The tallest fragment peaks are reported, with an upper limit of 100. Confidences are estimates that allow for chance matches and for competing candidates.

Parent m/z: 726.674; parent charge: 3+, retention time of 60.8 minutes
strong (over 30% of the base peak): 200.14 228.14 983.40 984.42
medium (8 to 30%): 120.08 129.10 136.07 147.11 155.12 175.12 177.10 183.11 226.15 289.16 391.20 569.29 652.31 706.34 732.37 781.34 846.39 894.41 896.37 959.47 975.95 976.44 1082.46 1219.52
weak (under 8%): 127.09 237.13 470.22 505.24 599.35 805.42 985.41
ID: NIYPKDEVHVSDEFSENR
ID confidence: 0.99
Calculated mass: 2177.0025 Da
Intensity explained: 75%
Bond coverage: 11 of 17
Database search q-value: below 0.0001
Protein's organism: Rattus norvegicus
Neutral mass: 2177.000 Da
Residues whose order the peaks leave open: N1-I2, P4-V8, S15-E16
Peak labels:
m/z 200.14: a2
m/z 983.40: y8
m/z 228.14: b2
m/z 1082.46: y9
m/z 136.07: imm Y
m/z 894.41: y15++
m/z 1219.52: y10
m/z 781.34: y6
m/z 289.16: y2
m/z 569.29: internal-PKDEV
m/z 652.31: y5
m/z 120.08: imm F
m/z 391.20: b3
m/z 706.34: internal-PKDEVH
m/z 896.37: y7
m/z 959.47: b8
m/z 175.12: y1
m/z 226.15: internal-PK
m/z 975.95: y16++
m/z 505.24: y4
m/z 237.13: internal-VH
m/z 470.22: internal-PKDE

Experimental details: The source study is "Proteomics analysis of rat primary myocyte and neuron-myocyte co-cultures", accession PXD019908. The sample derives from Rattus norvegicus. Protease: trypsin. The measurements were made on Q Exactive.